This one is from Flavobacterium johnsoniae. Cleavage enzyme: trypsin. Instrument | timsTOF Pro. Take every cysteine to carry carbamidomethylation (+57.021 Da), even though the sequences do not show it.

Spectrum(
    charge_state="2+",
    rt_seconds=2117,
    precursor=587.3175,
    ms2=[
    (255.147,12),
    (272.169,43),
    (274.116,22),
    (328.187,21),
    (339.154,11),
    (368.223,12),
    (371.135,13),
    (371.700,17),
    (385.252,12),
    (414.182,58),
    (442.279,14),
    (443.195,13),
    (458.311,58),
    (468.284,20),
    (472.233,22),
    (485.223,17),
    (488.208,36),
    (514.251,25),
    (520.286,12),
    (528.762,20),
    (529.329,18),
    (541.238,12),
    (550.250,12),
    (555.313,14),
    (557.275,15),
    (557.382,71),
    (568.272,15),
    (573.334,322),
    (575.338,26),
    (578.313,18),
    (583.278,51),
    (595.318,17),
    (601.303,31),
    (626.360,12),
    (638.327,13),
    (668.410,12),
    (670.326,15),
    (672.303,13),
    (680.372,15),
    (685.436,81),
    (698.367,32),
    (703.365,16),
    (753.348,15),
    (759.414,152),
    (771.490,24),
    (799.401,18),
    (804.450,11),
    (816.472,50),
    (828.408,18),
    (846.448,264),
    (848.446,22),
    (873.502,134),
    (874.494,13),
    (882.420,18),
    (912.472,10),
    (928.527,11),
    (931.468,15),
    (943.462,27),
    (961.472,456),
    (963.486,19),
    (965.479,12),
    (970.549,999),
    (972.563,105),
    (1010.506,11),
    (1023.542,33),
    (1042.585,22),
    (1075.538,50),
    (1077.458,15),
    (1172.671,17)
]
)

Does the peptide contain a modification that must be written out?
No, there is none to report.

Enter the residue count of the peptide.
10 residues long.

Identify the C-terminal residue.
R (arginine).

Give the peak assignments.
961.472 y8+; 573.334 y5+; 846.448 y7+; 759.414 y6+; 583.278 b5-H2O+; 272.169 y2+; 601.303 b5+; 943.462 y8-H2O+; 472.233 y8-H2O++; 328.187 b3+; 468.284 y4-H2O+; 578.313 p-H2O++; 371.700 y6-NH3++; 670.326 b6-H2O+; 385.252 y3+; 255.147 y2-NH3+; 368.223 y3-NH3+

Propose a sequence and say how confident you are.
1. VLDSWSTIPR [confident, 99%]
Another precursor seems to contribute: MAPGMQVLVAR/2 at m/z 586.81, with 458.311 y4+; 685.436 y6+; 816.472 y7+; 828.408 b8+; 873.502 y8+; 970.549 y9+